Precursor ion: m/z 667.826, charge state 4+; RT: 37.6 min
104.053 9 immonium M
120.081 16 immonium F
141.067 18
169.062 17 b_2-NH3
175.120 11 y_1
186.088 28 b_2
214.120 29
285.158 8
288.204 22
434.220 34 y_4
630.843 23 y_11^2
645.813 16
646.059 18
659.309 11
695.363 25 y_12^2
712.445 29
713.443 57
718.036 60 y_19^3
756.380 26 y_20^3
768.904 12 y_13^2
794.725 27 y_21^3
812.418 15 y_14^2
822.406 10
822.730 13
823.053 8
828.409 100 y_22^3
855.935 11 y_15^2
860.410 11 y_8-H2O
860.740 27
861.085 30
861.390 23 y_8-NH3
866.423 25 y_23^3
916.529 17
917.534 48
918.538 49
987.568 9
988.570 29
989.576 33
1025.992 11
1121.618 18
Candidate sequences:
1) ANTDDVRDASSFELIRDLTDAGMR (secure, 99%)
PTMs: none
Elemental formula: C109H178N34O42S
Theoretical neutral mass: 2667.2559 Da
Matched intensity: 48%
Bond coverage: 12 of 23
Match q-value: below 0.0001
Protein match: UDP-glucose 6-dehydrogenase (C3Y92_12650, A0A4P6I2H5)
Position in protein: 330-353
Neutral mass: 2667.275 Da
Probable co-eluting peptide: GGVMAGFPLVDIR, charge 2, m/z 666.36; its peaks: 214.120 (b_3) | 288.204 (y_2) | 712.445 (y_6) | 916.529 (y_8) | 987.568 (y_9)

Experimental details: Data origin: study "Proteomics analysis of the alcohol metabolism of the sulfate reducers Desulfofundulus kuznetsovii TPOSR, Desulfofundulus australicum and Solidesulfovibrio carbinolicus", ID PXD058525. Mid-exponential cells pelleted, sonicated, reduced (DTT), urea-denatured, acrylamide-alkylated, protein aggregation capture on magnetic beads, on-bead trypsin digestion, C8 cleanup; label-free nLC-MS/MS on Orbitrap Exploris 480. The protein sample was treated with trypsin for digestion. Acquisition details: instrument Orbitrap Exploris 480, fragmentation HCD.